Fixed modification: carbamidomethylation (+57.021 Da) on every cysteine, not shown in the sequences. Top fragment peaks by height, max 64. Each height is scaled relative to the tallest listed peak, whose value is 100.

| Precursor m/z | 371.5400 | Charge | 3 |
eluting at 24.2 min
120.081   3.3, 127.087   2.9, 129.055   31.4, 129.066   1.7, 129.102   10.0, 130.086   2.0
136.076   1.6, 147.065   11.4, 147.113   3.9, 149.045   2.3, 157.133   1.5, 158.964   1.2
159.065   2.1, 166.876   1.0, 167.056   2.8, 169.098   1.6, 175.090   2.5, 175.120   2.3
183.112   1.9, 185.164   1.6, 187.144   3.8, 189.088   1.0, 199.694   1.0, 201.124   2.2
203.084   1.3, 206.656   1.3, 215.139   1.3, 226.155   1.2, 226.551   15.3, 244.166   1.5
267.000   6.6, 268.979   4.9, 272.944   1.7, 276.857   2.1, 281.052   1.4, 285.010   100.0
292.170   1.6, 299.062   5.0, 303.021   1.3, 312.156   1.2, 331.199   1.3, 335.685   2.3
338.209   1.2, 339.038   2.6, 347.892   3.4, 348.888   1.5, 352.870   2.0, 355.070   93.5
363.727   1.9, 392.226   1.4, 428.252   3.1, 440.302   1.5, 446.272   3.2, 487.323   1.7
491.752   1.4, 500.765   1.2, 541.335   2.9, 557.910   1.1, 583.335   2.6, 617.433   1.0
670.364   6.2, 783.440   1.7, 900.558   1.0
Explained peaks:
175.120,y1
446.272,y4
583.335,y5
292.170,y5^2
670.364,y6
335.685,y6^2
783.440,y7
392.226,y7^2
491.752,y9-NH3^2
312.156,b3-H2O
201.124,a2
ID: LDTLSHTGLR (prob. 0.90)
Mods: none
Calculated monoisotopic mass: 1111.5986 Da
Precursor mass error: -0.4 ppm
Share of listed intensity explained: 7%
Backbone bonds with an ion: 5 of 9
Source protein: assimilatory sulfite reductase (NADPH) (FOMPIDRAFT_1049163, S8E7B9)

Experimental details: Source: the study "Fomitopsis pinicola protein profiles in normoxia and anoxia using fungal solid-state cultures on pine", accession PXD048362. Sample source (organism): Fomitopsis pinicola. The proteins underwent trypsin digestion. Instrument: Orbitrap Exploris 480.